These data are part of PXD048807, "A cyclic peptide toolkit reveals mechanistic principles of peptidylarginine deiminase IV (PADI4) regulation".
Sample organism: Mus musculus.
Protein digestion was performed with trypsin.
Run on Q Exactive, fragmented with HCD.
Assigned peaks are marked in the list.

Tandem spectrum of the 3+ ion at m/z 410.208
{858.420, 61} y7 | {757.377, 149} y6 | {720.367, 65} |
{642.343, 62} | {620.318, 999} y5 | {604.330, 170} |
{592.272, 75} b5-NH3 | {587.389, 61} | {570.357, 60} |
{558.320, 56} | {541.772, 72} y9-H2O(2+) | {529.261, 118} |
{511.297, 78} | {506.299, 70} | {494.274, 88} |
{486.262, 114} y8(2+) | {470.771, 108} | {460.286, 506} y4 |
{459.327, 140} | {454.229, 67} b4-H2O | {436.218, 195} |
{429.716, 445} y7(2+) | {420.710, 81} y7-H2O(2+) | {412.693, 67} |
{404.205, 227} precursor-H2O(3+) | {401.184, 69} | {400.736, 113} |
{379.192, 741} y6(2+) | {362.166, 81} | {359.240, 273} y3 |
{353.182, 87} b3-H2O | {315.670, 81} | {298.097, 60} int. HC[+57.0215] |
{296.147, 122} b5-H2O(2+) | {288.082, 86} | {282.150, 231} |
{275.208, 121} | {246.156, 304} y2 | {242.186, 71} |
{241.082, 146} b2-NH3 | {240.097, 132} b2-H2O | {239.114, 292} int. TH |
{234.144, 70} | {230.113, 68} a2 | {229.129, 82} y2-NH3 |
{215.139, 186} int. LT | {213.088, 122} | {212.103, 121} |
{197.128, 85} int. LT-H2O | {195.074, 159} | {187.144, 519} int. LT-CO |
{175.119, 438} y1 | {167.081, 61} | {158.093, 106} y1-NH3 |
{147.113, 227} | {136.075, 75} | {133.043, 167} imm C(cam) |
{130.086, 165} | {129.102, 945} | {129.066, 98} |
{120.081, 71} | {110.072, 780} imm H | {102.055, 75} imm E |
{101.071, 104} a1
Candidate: QELTHC[+57.0215]TLAR, confident
Theoretical neutral mass: 1227.6030 Da
Explained intensity: 64%
Backbone bonds with an ion: 8 of 9
Protein match: Transducin beta-like protein 3 (Tbl3, Q8C4J7)
Organism: Mus musculus
Measured neutral mass: 1227.602 Da
Residues the ladder does not order: Q1-E2